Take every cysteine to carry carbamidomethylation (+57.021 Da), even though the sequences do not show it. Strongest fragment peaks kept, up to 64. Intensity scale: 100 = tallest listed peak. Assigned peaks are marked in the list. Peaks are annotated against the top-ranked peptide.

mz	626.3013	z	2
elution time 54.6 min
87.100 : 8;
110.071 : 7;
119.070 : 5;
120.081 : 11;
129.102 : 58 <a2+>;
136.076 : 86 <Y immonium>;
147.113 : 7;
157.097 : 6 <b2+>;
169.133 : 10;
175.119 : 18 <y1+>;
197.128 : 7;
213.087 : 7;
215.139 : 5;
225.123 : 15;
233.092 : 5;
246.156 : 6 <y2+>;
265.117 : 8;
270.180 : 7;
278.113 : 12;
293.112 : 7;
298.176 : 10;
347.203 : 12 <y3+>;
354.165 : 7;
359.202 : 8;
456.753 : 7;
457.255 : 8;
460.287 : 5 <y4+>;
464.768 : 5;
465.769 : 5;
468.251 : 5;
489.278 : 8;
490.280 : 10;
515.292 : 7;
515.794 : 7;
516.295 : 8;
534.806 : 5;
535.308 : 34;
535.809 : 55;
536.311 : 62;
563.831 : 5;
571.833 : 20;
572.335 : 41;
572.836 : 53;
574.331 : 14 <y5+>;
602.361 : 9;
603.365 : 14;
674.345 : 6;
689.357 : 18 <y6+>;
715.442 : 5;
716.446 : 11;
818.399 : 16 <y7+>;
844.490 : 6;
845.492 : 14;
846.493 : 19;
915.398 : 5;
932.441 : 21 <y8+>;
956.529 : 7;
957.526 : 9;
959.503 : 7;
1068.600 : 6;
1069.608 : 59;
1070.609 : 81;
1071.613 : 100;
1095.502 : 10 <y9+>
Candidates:
1. GVYNEDNLTAR - firm
Modifications: none | Chemical formula: C52H82N16O20 | Protein match: MICOS complex subunit MIC60 (NEMVEDRAFT_v1g50774, A7SYX7) | Species: Nematostella vectensis

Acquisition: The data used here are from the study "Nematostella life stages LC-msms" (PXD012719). The sample analysed here came from Nematostella vectensis. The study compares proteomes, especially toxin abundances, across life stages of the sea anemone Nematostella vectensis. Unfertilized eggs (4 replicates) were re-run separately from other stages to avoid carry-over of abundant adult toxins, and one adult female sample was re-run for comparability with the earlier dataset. The digestion used trypsin. Acquired on Q Exactive with HCD.